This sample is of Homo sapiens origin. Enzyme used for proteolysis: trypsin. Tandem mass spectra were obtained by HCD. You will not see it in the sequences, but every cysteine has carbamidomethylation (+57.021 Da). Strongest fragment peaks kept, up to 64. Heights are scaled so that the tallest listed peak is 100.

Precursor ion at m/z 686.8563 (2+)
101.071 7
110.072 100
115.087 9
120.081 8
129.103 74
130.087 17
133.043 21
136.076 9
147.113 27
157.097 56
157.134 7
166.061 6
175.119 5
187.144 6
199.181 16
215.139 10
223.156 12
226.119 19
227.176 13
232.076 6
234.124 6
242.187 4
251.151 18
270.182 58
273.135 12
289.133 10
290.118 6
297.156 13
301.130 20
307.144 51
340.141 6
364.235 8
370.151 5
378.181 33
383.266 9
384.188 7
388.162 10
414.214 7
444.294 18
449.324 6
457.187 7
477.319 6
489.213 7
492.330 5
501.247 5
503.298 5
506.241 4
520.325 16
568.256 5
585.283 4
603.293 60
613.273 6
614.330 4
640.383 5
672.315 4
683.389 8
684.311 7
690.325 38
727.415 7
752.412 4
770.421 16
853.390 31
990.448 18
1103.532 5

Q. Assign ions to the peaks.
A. 147.113 [y1 +K]; 307.144 [y2 +C]; 378.181 [y3 +A]; 506.241 [y4 +Q]; 603.293 [y5 +P]; 690.325 [y6 +S]; 853.390 [y7 +Y]; 990.448 [y8 +H]; 1103.532 [y9 +L]; 157.097 [b1 +(carb)-L]; 270.182 [b2 +L]; 383.266 [b3 +L]; 520.325 [b4 +H]; 683.389 [b5 +Y]; 770.421 [b6 +S]; 130.087 [y1-NH3]; 289.133 [y2-H2O]; 290.118 [y2-NH3]; 489.213 [y4-NH3]; 672.315 [y6-H2O]; 752.412 [b6-H2O]; 129.103 [a1]; 242.187 [a2]; 492.330 [a4]; 199.181 [int. LL-CO]; 223.156 [int. LH-CO]; 226.119 [int. PQ]; 227.176 [int. LL]; 232.076 [int. AC]; 251.151 [int. LH]; 273.135 [int. HY-CO]; 297.156 [int. PQA]; 301.130 [int. HY]; 364.235 [int. LLH]; 370.151 [int. HYS-H2O]; 384.188 [int. SPQA]; 388.162 [int. HYS]; 414.214 [int. LHY]; 457.187 [int. PQAC]; 501.247 [int. LHYS]; 101.071 [imm Q]; 110.072 [imm H]; 133.043 [imm C(cam)]; 136.076 [imm Y]

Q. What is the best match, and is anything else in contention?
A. (carb)-LLLHYSPQACK
Match confidence: 0.99